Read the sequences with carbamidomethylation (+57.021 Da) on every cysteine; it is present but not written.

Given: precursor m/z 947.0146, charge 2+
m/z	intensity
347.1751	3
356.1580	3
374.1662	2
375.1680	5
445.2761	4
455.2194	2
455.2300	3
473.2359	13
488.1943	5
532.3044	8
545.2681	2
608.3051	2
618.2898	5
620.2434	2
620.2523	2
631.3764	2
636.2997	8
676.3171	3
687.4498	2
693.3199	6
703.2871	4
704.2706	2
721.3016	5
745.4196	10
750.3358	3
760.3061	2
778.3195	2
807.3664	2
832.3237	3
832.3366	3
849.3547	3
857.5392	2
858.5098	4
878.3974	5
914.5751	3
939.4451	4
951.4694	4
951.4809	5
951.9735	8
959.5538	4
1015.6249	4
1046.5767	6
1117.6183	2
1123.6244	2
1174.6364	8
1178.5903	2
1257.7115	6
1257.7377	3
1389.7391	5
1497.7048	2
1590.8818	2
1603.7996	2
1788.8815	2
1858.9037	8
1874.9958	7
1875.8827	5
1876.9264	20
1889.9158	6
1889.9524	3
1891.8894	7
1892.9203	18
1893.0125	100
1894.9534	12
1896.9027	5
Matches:
#1 SGASAVYGGGATGGIINIVTK (0.99)
Modifications: none
Elemental formula: C82H137N23O28
Theoretical neutral mass: 1892.0003 Da
Explained intensity: 43%
Bonds covered: 11 of 20
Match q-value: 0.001
Precursor neutral mass: 1892.015 Da
Specificity: one end was not made by the enzyme
Order not shown by the fragments: S1-S4, G14-I15, I16-K21
Peak annotations: [(356.1580, "b5-H2O"), (374.1662, "b5"), (455.2300, "b6-H2O"), (473.2359, "b6"), (608.3051, "a7"), (618.2898, "b7-H2O"), (636.2997, "b7"), (687.4498, "y6"), (693.3199, "b8"), (750.3358, "b9"), (807.3664, "b10"), (857.5392, "y8"), (878.3974, "b11"), (914.5751, "y9"), (1015.6249, "y10"), (1257.7115, "y14"), (1590.8818, "y17"), (1893.0125, "parent")]

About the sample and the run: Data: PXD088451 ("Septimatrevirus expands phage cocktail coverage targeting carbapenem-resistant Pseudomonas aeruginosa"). Peptides were produced with trypsin as the protease. MS used: timsTOF HT.